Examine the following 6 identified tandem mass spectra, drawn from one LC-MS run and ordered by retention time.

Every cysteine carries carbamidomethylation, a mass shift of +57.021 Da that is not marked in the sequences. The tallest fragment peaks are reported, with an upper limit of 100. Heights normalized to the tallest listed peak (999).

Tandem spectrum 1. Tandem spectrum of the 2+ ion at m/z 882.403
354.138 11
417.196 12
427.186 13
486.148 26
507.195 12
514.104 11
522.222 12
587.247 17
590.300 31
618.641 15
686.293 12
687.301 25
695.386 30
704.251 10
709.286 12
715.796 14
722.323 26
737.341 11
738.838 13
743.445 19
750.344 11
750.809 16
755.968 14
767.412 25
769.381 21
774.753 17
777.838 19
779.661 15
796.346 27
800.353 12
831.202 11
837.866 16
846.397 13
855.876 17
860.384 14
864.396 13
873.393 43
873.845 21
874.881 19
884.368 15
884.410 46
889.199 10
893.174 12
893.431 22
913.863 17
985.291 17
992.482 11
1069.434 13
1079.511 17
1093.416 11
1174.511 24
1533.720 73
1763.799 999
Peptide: TEGPHYSVTSDEQSVK
Conf.: 90%
Next best: none in contention
Ions assigned: 427.186: b8-H2O++ | 522.222: b5 | 590.300: y5 | 738.838: y13++ | 750.809: b14-H2O++ | 800.353: b15-H2O++ | 873.393: precursor-H2O++ | 893.431: y8 | 992.482: y9 | 1079.511: y10 | 1174.511: b11 | 1533.720: y14 | 1763.799: precursor

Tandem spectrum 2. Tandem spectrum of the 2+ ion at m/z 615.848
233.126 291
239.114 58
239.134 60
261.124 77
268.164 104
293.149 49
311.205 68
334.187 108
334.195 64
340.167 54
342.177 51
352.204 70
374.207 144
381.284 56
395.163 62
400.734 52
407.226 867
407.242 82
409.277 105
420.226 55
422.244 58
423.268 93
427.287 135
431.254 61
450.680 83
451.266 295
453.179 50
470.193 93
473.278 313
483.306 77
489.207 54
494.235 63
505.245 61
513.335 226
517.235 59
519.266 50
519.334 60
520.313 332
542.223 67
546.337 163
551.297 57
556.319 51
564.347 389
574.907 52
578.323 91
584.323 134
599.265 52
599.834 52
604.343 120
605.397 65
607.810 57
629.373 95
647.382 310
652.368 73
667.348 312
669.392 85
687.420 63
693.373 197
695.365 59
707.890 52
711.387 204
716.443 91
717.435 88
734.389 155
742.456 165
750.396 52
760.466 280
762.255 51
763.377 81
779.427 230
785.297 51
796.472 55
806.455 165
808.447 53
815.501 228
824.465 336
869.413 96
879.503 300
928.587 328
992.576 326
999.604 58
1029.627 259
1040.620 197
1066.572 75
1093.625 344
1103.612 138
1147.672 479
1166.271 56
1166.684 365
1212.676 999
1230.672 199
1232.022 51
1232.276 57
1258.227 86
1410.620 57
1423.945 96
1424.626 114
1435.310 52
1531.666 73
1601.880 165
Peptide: HTIVIM[Oxidation]LPYK
Conf.: 99%
Next best: none in contention
Ions assigned: 239.114: b2 | 293.149: y2-NH3 | 334.187: b3-H2O | 352.204: b3 | 374.207: LPY internal | 407.226: y3 | 451.266: b4 | 473.278: IVIM[Oxidation] internal | 520.313: y4 | 546.337: b5-H2O | 564.347: b5 | 667.348: y5 | 693.373: b6-H2O | 711.387: b6 | 760.466: b7-CH4SO | 796.472: a7 | 806.455: b7-H2O | 815.501: y7-CH4SO | 824.465: b7 | 879.503: y7 | 928.587: y8-CH4SO | 992.576: y8 | 1029.627: y9-CH4SO | 1066.572: b9-H2O | 1093.625: y9

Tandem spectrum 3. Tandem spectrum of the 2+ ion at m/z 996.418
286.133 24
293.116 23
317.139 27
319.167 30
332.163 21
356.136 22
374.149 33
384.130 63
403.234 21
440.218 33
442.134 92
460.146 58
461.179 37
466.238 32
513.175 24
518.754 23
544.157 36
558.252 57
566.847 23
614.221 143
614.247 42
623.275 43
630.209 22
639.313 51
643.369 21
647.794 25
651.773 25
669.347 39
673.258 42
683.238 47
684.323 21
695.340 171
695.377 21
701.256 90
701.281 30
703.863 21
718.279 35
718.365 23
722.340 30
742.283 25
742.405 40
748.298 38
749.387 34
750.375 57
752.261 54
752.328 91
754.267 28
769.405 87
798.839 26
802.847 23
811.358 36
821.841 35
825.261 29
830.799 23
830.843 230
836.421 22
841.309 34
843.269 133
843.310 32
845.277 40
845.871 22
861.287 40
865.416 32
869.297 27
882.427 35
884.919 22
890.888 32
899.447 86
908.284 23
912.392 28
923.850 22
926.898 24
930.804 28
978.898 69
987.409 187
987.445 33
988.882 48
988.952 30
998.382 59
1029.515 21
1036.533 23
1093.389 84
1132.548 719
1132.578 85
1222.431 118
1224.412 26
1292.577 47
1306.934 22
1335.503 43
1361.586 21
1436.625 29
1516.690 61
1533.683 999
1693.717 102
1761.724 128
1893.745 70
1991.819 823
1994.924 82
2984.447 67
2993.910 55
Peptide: VMTPEVIEPNDHDFDSM[Oxidation]
Conf.: 90%
Next best: none in contention
Ions assigned: 332.163: b3 | 558.252: b5 | 630.209: y5 | 639.313: b6-H2O | 798.839: y14-CH4SO++ | 821.841: y14-H2O++ | 830.843: y14++ | 899.447: b8 | 987.409: precursor-H2O++ | 1093.389: y9 | 1222.431: y10 | 1335.503: y11 | 1761.724: y15

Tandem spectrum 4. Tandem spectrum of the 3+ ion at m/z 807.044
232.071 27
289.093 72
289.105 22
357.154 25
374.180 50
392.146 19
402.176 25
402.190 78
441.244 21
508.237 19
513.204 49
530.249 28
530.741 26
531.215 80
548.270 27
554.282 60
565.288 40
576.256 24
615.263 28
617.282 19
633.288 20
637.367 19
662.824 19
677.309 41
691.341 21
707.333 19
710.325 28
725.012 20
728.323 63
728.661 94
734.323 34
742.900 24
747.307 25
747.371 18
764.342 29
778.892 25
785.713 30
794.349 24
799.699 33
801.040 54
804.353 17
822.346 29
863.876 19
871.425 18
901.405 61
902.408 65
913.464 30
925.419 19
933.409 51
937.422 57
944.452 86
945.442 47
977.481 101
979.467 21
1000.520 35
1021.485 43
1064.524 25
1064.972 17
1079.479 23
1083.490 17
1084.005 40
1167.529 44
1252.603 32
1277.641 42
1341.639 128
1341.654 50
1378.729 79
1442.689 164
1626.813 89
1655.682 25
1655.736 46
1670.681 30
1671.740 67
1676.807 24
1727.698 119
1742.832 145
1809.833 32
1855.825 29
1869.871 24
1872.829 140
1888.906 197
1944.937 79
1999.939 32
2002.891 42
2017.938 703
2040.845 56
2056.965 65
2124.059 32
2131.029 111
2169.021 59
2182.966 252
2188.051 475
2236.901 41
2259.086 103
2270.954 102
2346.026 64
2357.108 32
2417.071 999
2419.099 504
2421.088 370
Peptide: CAGIEFDAITPDEKGNM[Oxidation]LFFK
Conf.: 99%
Next best: none in contention
Ions assigned: 232.071: b2 | 289.093: b3 | 374.180: a4 | 392.146: EFD internal | 402.176: b4 | 441.244: y3 | 513.204: b5-H2O | 531.215: b5 | 565.288: y9++ | 637.367: y5-CH4SO | 662.824: y11-NH3++ | 785.713: precursor-CH4SO+++ | 794.349: b15-NH3++ | 801.040: precursor-H2O+++ | 871.425: y15++ | 933.409: b17++ | 1000.520: y8 | 1277.641: y11-CH4SO | 1341.654: y11 | 1442.689: y12 | 1626.813: y14 | 1888.906: y16 | 1999.939: y17-H2O | 2017.938: y17 | 2124.059: y19-CH4SO | 2131.029: y18 | 2188.051: y19 | 2259.086: y20

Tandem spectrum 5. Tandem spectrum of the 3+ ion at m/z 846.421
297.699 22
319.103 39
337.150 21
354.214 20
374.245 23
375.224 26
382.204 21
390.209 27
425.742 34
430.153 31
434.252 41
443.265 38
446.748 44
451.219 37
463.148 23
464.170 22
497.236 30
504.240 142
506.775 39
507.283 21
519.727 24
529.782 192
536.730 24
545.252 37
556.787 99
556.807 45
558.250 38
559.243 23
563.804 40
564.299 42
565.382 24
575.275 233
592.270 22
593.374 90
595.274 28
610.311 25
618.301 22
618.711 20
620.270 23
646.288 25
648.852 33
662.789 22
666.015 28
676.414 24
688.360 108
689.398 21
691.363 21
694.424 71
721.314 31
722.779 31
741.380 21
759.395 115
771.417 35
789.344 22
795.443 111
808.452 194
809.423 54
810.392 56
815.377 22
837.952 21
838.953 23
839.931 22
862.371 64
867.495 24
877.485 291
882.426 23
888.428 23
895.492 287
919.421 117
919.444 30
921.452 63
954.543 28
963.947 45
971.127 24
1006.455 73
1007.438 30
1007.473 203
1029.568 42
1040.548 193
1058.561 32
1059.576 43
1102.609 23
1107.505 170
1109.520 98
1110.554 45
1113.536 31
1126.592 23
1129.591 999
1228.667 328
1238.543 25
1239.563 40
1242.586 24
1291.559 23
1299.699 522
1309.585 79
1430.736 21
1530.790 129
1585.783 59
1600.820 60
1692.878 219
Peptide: RLPNLSNPYAVAMTSYALANENK
Conf.: 90%
Next best: none in contention
Ions assigned: 446.748: b8++ | 504.240: y4 | 558.250: y5-NH3 | 563.804: b10++ | 575.275: y5 | 648.852: b12++ | 688.360: y6 | 741.380: y7-H2O | 759.395: y7 | 795.443: b7 | 963.947: y18-NH3++ | 1126.592: b10

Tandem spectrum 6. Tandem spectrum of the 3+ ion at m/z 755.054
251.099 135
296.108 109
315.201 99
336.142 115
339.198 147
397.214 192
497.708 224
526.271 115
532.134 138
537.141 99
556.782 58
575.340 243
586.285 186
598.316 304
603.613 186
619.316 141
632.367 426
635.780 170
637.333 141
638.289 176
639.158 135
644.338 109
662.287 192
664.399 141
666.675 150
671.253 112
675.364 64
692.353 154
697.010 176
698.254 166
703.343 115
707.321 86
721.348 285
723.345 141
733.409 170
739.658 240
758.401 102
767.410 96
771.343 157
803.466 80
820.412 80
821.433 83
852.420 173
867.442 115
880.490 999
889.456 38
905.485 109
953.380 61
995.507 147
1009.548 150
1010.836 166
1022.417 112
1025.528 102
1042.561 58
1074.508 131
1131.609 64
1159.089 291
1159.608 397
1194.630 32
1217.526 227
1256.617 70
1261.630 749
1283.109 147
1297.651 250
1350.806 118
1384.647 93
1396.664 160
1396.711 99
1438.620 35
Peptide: NVPLQDSITTWQFTGISLSR
Conf.: 90%
Next best: none in contention
Ions assigned: 575.340: y5 | 632.367: y6 | 733.409: y7 | 867.442: b8 | 880.490: y8 | 1025.528: y18++ | 1194.630: y10 | 1396.711: y12

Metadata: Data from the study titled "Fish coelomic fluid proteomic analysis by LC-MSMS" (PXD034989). Protease: trypsin. The instrument used was timsTOF Pro.